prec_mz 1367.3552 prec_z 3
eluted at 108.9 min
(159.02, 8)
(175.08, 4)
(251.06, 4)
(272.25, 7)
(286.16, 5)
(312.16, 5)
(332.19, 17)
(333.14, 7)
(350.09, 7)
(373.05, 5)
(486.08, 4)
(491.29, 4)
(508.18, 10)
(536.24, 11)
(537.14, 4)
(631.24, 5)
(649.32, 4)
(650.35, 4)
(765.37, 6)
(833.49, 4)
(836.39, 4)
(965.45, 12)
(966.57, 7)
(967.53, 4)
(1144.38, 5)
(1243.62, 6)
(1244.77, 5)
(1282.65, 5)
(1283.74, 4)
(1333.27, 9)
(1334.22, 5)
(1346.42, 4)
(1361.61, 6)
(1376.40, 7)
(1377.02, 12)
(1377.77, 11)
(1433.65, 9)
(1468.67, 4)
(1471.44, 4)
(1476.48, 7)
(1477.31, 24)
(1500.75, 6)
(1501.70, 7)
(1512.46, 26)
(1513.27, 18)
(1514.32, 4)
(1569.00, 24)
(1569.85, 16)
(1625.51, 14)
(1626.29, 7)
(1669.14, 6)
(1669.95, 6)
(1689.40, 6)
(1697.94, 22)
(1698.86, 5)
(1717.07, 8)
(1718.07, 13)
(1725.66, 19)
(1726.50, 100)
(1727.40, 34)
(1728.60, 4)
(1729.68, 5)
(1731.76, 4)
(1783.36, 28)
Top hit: YSVWIGGSILASLSTFQQM(ox)WISKQEYDEAGPSIVHR (90%)
Chemical formula: C186H279N47O56S
Error: +7.0 ppm
Share of listed intensity explained: 57%
Cleavages seen: 18 of 35
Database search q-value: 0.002
Measured neutral mass: 4099.044 Da
Order not shown by the fragments: Y1-S2, S14-K23, Q24-E25, Y26-D27, G30-V34
Assignments:
  159.02 Imm-W
  175.08 y1+
  251.06 b2+
  312.16 y2+
  332.19 b3-H2O+
  350.09 b3+
  508.18 a4+
  536.24 b4+
  537.14 b4+ isotope
  631.24 b5-H2O+
  649.32 b5+
  765.37 y7+
  836.39 y8+
  965.45 y9+
  966.57 y9+ isotope
  1243.62 y11+
  1244.77 y11+ isotope
  1361.61 parent-H2O+++
  1377.02 y23++
  1433.65 y24++
  1477.31 y25++
  1500.75 y13+
  1501.70 b26-H2O++
  1512.46 y26++
  1625.51 y28++
  1669.14 y29++
  1697.94 y30++
  1726.50 y31++
  1783.36 y32++

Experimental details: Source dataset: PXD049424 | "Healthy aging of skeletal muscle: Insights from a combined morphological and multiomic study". Species sampled: Homo sapiens. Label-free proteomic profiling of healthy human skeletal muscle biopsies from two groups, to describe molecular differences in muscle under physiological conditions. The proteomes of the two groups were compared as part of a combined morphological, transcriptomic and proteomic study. The sample: material: skeletal muscle biopsy; clinical group: healthy (no neuromuscular disorder); extract: whole tissue protein lysate, tryptic digest. The protein sample was treated with trypsin for digestion. Instrument and fragmentation method: Orbitrap Fusion Lumos, HCD. Fragments were measured at unit resolution, so match them within 0.5 m/z.